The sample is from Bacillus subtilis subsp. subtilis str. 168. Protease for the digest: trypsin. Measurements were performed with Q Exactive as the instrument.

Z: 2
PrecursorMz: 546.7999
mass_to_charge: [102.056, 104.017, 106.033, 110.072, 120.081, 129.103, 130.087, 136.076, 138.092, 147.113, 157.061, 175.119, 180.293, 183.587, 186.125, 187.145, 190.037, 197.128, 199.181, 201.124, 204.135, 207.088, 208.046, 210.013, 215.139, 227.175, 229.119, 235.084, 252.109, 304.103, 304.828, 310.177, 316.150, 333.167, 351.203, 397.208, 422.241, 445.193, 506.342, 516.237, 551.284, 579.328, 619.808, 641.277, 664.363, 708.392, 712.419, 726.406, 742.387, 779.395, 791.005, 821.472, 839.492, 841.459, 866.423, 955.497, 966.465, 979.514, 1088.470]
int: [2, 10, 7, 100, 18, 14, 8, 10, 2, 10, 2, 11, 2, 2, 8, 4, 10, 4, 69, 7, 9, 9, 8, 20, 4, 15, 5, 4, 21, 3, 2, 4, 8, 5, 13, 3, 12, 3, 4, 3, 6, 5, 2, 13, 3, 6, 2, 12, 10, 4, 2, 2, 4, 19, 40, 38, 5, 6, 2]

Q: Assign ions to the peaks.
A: 102.056 -> immonium E, 120.081 -> immonium F, 129.103 -> y1-H2O, 130.087 -> y1-NH3, 147.113 -> y1, 186.125 -> y2-H2O, 199.181 -> a2, 204.135 -> y2, 227.175 -> b2, 316.150 -> internal LSD, 351.203 -> y3, 422.241 -> y4, 445.193 -> internal SDIE, 551.284 -> y5, 664.363 -> y6, 779.395 -> y7, 866.423 -> y8, 979.514 -> y9

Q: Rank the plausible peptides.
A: LLSDIEAFGK
Conf.: confident, 99%

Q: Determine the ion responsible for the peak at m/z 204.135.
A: m/z 204.135 is y2: the last 2 residues (GK), charge 1+.

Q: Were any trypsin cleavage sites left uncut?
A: Missed cleavages: none.